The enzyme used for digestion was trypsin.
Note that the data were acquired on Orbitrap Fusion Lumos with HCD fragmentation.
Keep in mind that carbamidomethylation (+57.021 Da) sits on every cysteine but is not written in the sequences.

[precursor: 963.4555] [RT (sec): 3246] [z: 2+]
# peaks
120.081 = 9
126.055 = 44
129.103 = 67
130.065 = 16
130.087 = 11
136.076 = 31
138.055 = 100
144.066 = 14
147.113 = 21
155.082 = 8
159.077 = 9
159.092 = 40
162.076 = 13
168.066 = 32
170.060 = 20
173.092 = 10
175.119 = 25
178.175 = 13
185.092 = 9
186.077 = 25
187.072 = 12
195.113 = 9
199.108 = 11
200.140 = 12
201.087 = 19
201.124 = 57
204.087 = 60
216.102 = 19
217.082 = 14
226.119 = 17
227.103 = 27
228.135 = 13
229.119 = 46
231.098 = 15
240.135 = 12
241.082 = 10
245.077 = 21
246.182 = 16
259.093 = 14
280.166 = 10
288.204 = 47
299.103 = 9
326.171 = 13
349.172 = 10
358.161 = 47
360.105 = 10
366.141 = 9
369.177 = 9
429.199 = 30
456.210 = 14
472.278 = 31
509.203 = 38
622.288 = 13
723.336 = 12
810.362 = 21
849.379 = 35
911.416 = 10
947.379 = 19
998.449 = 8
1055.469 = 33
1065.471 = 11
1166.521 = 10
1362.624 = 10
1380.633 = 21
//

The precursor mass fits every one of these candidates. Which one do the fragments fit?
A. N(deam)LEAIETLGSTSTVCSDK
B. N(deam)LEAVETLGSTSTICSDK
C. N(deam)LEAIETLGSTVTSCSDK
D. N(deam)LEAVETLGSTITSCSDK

Option: B; peptide: N(deam)LEAVETLGSTSTICSDK.

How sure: firm, 98%
Interpreted peaks: 129.10 = y1-H2O, 130.09 = y1-NH3, 147.11 = y1, 201.12 = a2, 229.12 = b2, 349.17 = y3, 358.16 = b3, 429.20 = b4, 509.20 = y4, 622.29 = y5, 723.34 = y6, 810.36 = y7, 911.42 = y8, 998.45 = y9, 1055.47 = y10, 1380.63 = y13-H2O